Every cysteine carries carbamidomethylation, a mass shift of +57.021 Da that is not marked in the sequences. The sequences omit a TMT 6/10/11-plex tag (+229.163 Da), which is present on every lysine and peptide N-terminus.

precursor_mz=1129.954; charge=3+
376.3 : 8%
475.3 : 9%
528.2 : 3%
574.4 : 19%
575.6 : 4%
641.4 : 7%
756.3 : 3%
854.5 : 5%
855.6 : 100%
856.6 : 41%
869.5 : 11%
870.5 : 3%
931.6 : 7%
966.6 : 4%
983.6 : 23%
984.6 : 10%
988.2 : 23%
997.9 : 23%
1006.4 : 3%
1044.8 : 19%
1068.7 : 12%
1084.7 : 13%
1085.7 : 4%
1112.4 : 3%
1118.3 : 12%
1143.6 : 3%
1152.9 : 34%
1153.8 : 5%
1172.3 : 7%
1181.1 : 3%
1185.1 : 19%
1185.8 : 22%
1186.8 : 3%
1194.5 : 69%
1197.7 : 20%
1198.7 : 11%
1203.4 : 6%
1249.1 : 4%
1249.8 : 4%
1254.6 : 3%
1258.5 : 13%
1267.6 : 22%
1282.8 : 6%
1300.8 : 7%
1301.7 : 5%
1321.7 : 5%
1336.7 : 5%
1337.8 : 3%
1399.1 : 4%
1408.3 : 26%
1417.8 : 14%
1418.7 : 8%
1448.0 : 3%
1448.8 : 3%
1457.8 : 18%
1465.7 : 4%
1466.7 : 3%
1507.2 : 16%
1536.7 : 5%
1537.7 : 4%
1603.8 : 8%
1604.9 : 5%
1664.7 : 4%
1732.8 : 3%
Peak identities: 376.3: y(1), 475.3: y(2), 574.4: y(3), 855.6: y(6), 983.6: y(7), 1084.7: y(8), 1185.8: y(9), 1300.8: y(10), 528.2: b(3), 641.4: b(4), 756.3: b(5), 869.5: b(6), 1068.7: b(8), 1197.7: b(9), 1254.6: b(10), 1417.8: b(11), 1603.8: b(12), 1732.8: b(13), 931.6: b(14)++, 988.2: b(15)++, 1044.8: b(16)++, 1152.9: b(18)++, 1267.6: b(20)++, 1507.2: b(25)++, 966.6: y(7)-NH3, 1282.8: y(10)-H2O, 1143.6: b(18)-H2O++, 1194.5: b(19)-H2O++, 856.6: y(6) isotope, 870.5: b(6) isotope, 984.6: y(7) isotope, 1085.7: y(8) isotope, 1186.8: y(9) isotope, 1198.7: b(9) isotope, 1301.7: y(10) isotope, 1418.7: b(11) isotope, 1604.9: b(12) isotope
Leading candidate: AQVIDLQAEGYWEELLDTTQPAIVVK 99%
Monoisotopic mass: 3386.8379 Da | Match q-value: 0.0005 | Precursor neutral mass: 3386.840 Da

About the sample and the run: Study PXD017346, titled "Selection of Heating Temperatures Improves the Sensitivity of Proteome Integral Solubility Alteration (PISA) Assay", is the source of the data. The sample material stems from Homo sapiens. Sample conditions: material: cell line lysate. Protease: trypsin. Precursors were fragmented using CID; instrument: Orbitrap Fusion. MS2 resolution: low (0.5 m/z tolerance).